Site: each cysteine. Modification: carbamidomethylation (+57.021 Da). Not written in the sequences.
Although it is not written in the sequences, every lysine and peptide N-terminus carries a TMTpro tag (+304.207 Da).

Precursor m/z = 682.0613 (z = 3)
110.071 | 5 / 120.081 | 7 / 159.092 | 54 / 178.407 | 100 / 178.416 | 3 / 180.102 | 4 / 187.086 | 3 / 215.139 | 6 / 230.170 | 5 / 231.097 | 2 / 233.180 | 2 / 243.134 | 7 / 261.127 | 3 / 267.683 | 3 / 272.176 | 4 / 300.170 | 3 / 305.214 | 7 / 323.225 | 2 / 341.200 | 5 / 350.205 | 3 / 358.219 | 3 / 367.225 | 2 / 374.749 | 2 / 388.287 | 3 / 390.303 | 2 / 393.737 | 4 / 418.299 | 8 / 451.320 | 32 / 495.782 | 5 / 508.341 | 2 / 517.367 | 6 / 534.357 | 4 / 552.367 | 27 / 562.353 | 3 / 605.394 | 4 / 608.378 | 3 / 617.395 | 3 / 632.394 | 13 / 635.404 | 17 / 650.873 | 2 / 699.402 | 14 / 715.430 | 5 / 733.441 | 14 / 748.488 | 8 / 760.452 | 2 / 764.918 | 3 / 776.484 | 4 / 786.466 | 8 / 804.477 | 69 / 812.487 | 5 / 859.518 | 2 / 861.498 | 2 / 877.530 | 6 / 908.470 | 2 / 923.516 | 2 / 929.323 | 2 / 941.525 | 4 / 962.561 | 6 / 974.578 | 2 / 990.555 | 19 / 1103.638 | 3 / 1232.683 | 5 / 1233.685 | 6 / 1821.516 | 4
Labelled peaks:
  451.320 y1 +K
  552.367 y2 +T
  699.402 y3 +M[Oxidation]
  350.205 y3++
  812.487 y4 +I
  941.525 y5 +E
  418.299 b1 +L
  517.367 b2 +V
  632.394 b3 +D
  733.441 b4 +T
  804.477 b5 +A
  990.555 b6 +W
  1103.638 b7 +L
  1232.683 b8 +E
  534.357 y2-H2O
  267.683 y2-H2O++
  635.404 y3-CH4SO
  341.200 y3-H2O++
  748.488 y4-CH4SO
  877.530 y5-CH4SO
  923.516 y5-H2O
  715.430 b4-H2O
  786.466 b5-H2O
  390.303 a1
  776.484 a5
  962.561 a6
  215.139 internal-LE-CO
  243.134 internal-LE
  261.127 internal-IM[Oxidation]
  272.176 internal-WL-CO
  300.170 internal-WL
  159.092 imm(W)
  305.214 cleaved tag
  1233.685 b8 13C
Assignment: LVDTAWLEIM[Oxidation]TK
Assignment confidence: 0.99
PTMs: oxidation on M10 | Molecular formula: C81[13C]14H156N16[15N]4O26S | Protein match: Tyrosine-protein kinase BAZ1B (BAZ1B, Q9UIG0) | Position in protein: 102-113 | Residues whose order the peaks leave open: none

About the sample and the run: The material is from Homo sapiens. Protease used: trypsin. Acquired on Orbitrap Fusion Lumos with HCD.